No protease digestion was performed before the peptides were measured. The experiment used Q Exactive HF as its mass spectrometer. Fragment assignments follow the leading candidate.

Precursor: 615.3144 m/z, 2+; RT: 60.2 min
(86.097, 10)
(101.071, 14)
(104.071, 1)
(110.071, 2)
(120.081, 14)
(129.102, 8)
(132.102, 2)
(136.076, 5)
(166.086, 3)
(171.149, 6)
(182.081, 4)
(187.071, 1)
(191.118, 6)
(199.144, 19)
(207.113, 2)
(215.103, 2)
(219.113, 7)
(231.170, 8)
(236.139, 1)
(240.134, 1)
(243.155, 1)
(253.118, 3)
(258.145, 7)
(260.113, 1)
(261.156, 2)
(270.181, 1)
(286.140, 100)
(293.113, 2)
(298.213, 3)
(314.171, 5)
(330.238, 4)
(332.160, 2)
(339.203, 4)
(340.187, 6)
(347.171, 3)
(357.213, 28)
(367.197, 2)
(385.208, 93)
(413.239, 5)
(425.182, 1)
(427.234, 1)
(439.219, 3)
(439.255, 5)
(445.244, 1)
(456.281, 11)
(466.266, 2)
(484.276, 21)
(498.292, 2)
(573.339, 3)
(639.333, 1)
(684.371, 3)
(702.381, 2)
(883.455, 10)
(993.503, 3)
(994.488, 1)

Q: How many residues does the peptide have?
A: Length: 10 residues.

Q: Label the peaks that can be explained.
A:
182.081: y1 +Y
439.219: y3 +KE
639.333: y5 +SL
883.455: y7 +PF
219.113: b2 +FA
347.171: b3 +Q
293.113: y2-H2O
993.503: y8-H2O
994.488: y8-NH3
191.118: a2
86.097: immonium L/I
101.071: immonium Q
120.081: immonium F
136.076: immonium Y

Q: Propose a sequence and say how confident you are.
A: FAQPFSLKEY, firm

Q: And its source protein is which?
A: Glycerol-3-phosphate acyltransferase 1, mitochondrial (GPAM, Q9HCL2, Homo sapiens), residues 400 to 409.

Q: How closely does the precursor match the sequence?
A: From the calculated m/z, 615.3137, an error of +1.2 ppm follows.

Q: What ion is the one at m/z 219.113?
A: At m/z 219.113: b2, corresponding to the first 2 residues (FA), charge 1+.

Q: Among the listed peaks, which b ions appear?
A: b2 and b3.